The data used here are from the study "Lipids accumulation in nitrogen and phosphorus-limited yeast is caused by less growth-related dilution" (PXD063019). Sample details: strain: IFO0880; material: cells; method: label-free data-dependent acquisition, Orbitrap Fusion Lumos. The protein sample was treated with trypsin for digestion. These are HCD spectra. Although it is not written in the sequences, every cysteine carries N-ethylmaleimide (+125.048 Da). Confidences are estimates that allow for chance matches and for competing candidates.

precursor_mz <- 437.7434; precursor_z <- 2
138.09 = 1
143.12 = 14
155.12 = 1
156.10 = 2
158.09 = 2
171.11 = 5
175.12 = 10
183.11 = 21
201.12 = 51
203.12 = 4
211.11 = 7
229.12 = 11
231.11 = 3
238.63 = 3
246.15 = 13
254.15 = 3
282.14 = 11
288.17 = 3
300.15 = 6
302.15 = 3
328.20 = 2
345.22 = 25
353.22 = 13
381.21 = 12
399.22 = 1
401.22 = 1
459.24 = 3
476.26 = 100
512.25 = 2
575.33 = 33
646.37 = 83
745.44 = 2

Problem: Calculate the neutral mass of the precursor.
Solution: By the relation M = (m/z − 1.00728) × 2, M is 873.472 Da.

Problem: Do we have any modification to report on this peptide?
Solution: No modifications to list.

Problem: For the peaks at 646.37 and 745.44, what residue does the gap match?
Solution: A difference of 99.07 is observed; it matches valine (V), residue mass 99.07.

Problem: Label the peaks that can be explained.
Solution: int. VA-CO (143.12) | y1-NH3+ (158.09) | int. VA (171.11) | y1+ (175.12) | a2+ (201.12) | int. VM-CO (203.12) | b2-H2O+ (211.11) | b2+ (229.12) | int. VM (231.11) | y4++ (238.63) | y2+ (246.15) | b3-H2O+ (282.14) | y5++ (288.17) | b3+ (300.15) | int. AVM (302.15) | y3-NH3+ (328.20) | y3+ (345.22) | b4-H2O+ (381.21) | b4+ (399.22) | int. VAVM (401.22) | y4-NH3+ (459.24) | y4+ (476.26) | b5-H2O+ (512.25) | y5+ (575.33) | y6+ (646.37) | y7+ (745.44)

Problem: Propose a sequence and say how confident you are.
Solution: EVAVMVAR
Confidence: secure, 99%

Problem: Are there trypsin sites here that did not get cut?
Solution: None.